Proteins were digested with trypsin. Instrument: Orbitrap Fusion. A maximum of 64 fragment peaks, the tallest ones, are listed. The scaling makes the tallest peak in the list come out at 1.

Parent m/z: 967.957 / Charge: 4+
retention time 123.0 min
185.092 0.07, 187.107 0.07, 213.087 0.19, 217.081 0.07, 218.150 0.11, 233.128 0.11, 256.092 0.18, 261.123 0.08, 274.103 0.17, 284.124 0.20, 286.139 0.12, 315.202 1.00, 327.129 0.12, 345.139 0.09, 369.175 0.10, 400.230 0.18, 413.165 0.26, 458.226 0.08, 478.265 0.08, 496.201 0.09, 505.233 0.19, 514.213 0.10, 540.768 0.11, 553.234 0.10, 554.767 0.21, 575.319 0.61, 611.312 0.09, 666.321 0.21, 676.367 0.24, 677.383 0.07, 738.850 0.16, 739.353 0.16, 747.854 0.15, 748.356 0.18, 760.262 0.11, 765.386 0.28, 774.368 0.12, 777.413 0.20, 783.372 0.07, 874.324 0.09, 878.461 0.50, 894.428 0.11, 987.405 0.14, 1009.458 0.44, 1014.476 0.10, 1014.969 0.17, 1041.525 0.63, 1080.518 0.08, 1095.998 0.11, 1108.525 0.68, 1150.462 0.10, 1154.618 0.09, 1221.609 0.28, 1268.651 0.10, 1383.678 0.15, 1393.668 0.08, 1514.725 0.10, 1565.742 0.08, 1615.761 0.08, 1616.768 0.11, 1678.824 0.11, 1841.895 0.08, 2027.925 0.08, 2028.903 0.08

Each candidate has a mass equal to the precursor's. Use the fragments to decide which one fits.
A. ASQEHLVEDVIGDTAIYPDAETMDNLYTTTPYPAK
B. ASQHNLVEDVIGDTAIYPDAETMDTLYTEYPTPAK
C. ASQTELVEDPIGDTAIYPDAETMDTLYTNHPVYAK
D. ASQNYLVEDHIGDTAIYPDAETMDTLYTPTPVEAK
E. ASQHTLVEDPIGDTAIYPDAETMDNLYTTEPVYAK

The peptide is ASQEHLVEDVIGDTAIYPDAETMDNLYTTTPYPAK (A).

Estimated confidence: 0.99
Interpreted peaks: 315.202: y3; 1108.525: b10; 1041.525: y9; 575.319: y5; 878.461: y8; 1009.458: b9; 1221.609: b11; 765.386: b7; 413.165: PDAE internal; 676.367: y6; 554.767: b10^2; 666.321: b6; 284.124: PDA internal; 777.413: y7; 213.087: PD internal; 505.233: b9^2; 256.092: GDT-H2O internal; 748.356: b7-NH3; 274.103: GDT internal; 1014.969: y18^2 M+1; 739.353: b14-H2O^2 M+1; 738.850: b14-H2O^2; 1383.678: y12; 747.854: b14^2; 774.368: b15-H2O^2; 327.129: SQE-H2O internal; 286.139: IGD internal; 233.128: YP-CO internal; 1678.824: b16; 1095.998: y19^2; 1616.768: y14 M+1; 894.428: b8; 218.150: y2; 1268.651: y11; 1014.476: y18^2; 514.213: PDAET internal; 553.234: b5; 1514.725: y13; 611.312: b11^2; 345.139: SQE internal; 1154.618: y10; 261.123: YP internal; 1615.761: y14; 478.265: y4; 1393.668: b13; 2027.925: y18; 1841.895: b17; 1565.742: b15; 217.081: DT internal; 185.092: PD-CO internal; 783.372: b15^2